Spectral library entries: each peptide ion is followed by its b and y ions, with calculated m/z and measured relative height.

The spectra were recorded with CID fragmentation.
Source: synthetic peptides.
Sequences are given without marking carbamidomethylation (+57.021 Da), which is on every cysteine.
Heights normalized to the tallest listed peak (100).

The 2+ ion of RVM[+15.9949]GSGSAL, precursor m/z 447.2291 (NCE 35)
762.356 | 100 = b8
381.682 | 56 = b8²⁺
691.319 | 28 = b7
203.139 | 14 = y2
403.212 | 12 = b3
132.102 | 11 = y1
491.246 | 9 = y6
604.287 | 8 = b6
737.350 | 6 = y8
547.266 | 6 = b5
347.193 | 4 = y4
290.171 | 3 = y3
346.163 | 2 = b7²⁺
256.177 | 2 = b2
638.281 | 2 = y7
434.225 | 2 = y5
460.234 | 2 = b4
302.647 | 1 = b6²⁺
274.136 | 1 = b5²⁺

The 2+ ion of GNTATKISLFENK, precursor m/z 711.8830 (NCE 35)
850.467 | 100 = y7
737.383 | 91 = y6
1079.609 | 73 = y9
686.383 | 70 = b7
1162.610 | 54 = b11
626.351 | 52 = y11²⁺
978.562 | 47 = y8
537.267 | 46 = y4
261.156 | 32 = y2
683.372 | 28 = y12²⁺
650.351 | 27 = y5
886.499 | 25 = b9
1033.568 | 25 = b10
573.299 | 19 = b6
1276.653 | 19 = b12
575.827 | 18 = y10²⁺
1150.647 | 18 = y10
445.204 | 16 = b5
773.415 | 14 = b8
390.198 | 11 = y3
273.119 | 8 = b3
540.308 | 6 = y9²⁺
581.809 | 4 = b11²⁺
1251.694 | 4 = y11
344.156 | 4 = b4
638.830 | 3 = b12²⁺
517.287 | 2 = b10²⁺
369.195 | 2 = y6²⁺
489.785 | 1 = y8²⁺
287.153 | 1 = b6²⁺
387.211 | 1 = b8²⁺

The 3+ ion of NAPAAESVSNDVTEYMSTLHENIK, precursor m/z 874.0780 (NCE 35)
940.938 | 100 = y16²⁺
941.432 | 100 = b10
941.505 | 100 = y8
1218.073 | 96 = y22²⁺
1033.989 | 75 = y18²⁺
990.473 | 38 = y17²⁺
897.422 | 24 = y15²⁺
1181.019 | 14 = b22²⁺
840.401 | 11 = y14²⁺
740.357 | 8 = b8
641.289 | 6 = b7
1237.561 | 6 = b23²⁺
854.473 | 5 = y7
1169.547 | 5 = y21²⁺
827.389 | 5 = b9
554.257 | 4 = b6
425.214 | 4 = b5
618.308 | 3 = y10²⁺
1123.997 | 3 = b21²⁺
260.197 | 2 = y2
1072.546 | 2 = y9
1056.459 | 1 = b11
1155.528 | 1 = b12
640.341 | 1 = y5
733.353 | 1 = y12²⁺
1253.592 | 1 = y23²⁺
283.140 | 1 = b3
1465.699 | 1 = y12
354.177 | 1 = b4
753.425 | 1 = y6
1679.722 | 1 = b16
1679.795 | 1 = y14
1256.575 | 1 = b13
377.216 | 1 = y6²⁺
1385.618 | 1 = b14
471.256 | 1 = y8²⁺
374.240 | 1 = y3
1548.681 | 1 = b15
503.282 | 1 = y4
1235.609 | 1 = y10
1979.938 | 1 = y17
1766.754 | 1 = b17
1880.870 | 1 = y16

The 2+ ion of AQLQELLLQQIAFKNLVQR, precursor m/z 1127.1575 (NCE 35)
975.573 | 100 = y8
1344.775 | 93 = y11
1457.859 | 81 = y12
904.536 | 74 = y7
1216.716 | 73 = y10
1088.657 | 62 = y9
757.468 | 48 = y6
1570.943 | 44 = y13
1027.610 | 40 = y17²⁺
629.373 | 39 = y5
909.540 | 28 = b8
796.456 | 24 = b7
1278.742 | 21 = b11
1037.599 | 21 = b9
1165.658 | 17 = b10
971.068 | 16 = y16²⁺
683.372 | 14 = b6
842.517 | 14 = y14²⁺
1684.027 | 12 = y14
515.330 | 10 = y4
1349.779 | 10 = b12
1091.639 | 8 = y18²⁺
402.246 | 7 = y3
1496.847 | 7 = b13
1813.069 | 7 = y15
1852.069 | 6 = b16
570.288 | 6 = b5
1951.137 | 5 = b17
1738.985 | 4 = b15
926.538 | 3 = b16²⁺
785.975 | 3 = y13²⁺
441.246 | 2 = b4
1624.942 | 2 = b14
672.891 | 1 = y11²⁺
1941.128 | 1 = y16
729.433 | 1 = y12²⁺

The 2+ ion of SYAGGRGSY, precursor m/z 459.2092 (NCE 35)
667.316 | 100 = y7
251.103 | 42 = b2
596.279 | 37 = y6
322.140 | 17 = b3
334.162 | 10 = y7²⁺
736.337 | 6 = b8
539.257 | 6 = y5
182.081 | 4 = y1
415.693 | 3 = y8²⁺
379.161 | 2 = b4
368.672 | 2 = b8²⁺
592.284 | 2 = b6
649.305 | 2 = b7
436.183 | 2 = b5
326.135 | 1 = y3
482.236 | 1 = y4
269.113 | 1 = y2
325.156 | 1 = b7²⁺
830.379 | 1 = y8
298.643 | 1 = y6²⁺
270.132 | 1 = y5²⁺
296.646 | 1 = b6²⁺

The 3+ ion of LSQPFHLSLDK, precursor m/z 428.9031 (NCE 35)
542.793 | 100 = y9²⁺
201.123 | 69 = b2
356.703 | 58 = y6²⁺
956.520 | 24 = y8
569.798 | 22 = b10²⁺
575.340 | 19 = y5
462.256 | 15 = y4
712.399 | 12 = y6
329.182 | 9 = b3
412.227 | 7 = b7²⁺
147.113 | 5 = y1
375.224 | 4 = y3
859.467 | 3 = y7
262.140 | 3 = y2
710.362 | 2 = b6
455.743 | 2 = b8²⁺
573.303 | 2 = b5
288.174 | 2 = y5²⁺
512.285 | 1 = b9²⁺
430.237 | 1 = y7²⁺
910.478 | 1 = b8
231.632 | 1 = y4²⁺
188.116 | 1 = y3²⁺
823.446 | 1 = b7

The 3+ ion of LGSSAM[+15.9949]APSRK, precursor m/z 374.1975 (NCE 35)
504.251 | 100 = y10²⁺
475.740 | 78 = y9²⁺
171.113 | 12 = b2
432.224 | 10 = y8²⁺
353.189 | 6 = y6²⁺
388.708 | 5 = y7²⁺
487.299 | 4 = y4
258.145 | 2 = b3
244.153 | 2 = y4²⁺
563.249 | 1 = b6
558.336 | 1 = y5
303.214 | 1 = y2
416.214 | 1 = b5
147.113 | 1 = y1
279.672 | 1 = y5²⁺
634.286 | 1 = b7
152.111 | 1 = y2²⁺
705.371 | 1 = y6
390.246 | 1 = y3
731.339 | 1 = b8
776.408 | 1 = y7